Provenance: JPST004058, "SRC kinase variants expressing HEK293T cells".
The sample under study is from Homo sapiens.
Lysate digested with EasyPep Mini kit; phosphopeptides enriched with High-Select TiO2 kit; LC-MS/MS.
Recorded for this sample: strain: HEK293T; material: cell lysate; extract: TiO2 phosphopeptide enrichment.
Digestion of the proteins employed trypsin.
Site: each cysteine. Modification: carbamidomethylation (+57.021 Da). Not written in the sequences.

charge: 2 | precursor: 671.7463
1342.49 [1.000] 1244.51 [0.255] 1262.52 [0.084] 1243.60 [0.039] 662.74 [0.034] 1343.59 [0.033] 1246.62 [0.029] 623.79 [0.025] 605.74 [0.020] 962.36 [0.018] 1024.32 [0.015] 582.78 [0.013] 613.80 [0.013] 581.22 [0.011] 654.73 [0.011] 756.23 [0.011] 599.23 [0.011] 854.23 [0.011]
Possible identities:
  GRS(+79.97)DY(+79.97)DGIGSR (confidence 90%)
Formula: C47H77N17O25P2
Calculated monoisotopic mass: 1341.4752 Da
Matched intensity: 66%
Cleavages seen: 2 of 10
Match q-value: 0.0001
Source protein: ATP-dependent RNA helicase DDX3X (DDX3X, O00571)
Position in protein: 100-110
Protein's organism: Homo sapiens
Measured neutral mass: 1341.478 Da
Fragment annotation:
1342.49  prec
662.74  prec-H2O²⁺
962.36  y8
1024.32  b8
756.23  b6-H3PO4